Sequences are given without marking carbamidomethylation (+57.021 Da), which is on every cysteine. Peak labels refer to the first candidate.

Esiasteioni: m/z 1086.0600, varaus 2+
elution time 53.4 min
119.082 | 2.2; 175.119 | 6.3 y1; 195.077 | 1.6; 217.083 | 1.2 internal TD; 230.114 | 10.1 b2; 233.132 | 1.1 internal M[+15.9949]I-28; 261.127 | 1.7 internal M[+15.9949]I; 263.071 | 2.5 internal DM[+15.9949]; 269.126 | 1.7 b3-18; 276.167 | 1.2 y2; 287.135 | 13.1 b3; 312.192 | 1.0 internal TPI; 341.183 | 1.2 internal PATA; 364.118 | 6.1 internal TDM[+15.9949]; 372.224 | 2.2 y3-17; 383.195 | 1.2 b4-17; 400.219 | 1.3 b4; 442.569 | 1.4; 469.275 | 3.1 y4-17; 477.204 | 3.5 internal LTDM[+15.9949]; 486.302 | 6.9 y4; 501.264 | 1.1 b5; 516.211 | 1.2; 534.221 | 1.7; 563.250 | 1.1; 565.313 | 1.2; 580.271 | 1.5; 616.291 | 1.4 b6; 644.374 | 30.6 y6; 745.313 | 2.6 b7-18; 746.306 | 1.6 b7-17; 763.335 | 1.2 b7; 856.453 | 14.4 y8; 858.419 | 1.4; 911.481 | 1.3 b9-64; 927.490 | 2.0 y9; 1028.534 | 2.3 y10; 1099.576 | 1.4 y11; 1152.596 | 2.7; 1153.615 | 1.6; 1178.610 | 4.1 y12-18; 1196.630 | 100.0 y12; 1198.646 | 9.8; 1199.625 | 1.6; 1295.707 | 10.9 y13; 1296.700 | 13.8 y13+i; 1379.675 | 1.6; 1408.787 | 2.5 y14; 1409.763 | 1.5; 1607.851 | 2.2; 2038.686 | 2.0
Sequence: TQGLTDM[+15.9949]IVPATAPDGTPITR, very strong, 99%
Modified residues: oxidation on M7
Formula: C92H155N25O33S
Precursor error: +5.3 ppm
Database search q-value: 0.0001

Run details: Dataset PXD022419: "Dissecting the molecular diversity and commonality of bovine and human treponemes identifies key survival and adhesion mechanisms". Experimental condition: organism: Treponema sp. T19; material: cell pellet. Digestion was done with trypsin. Data were collected on Q Exactive.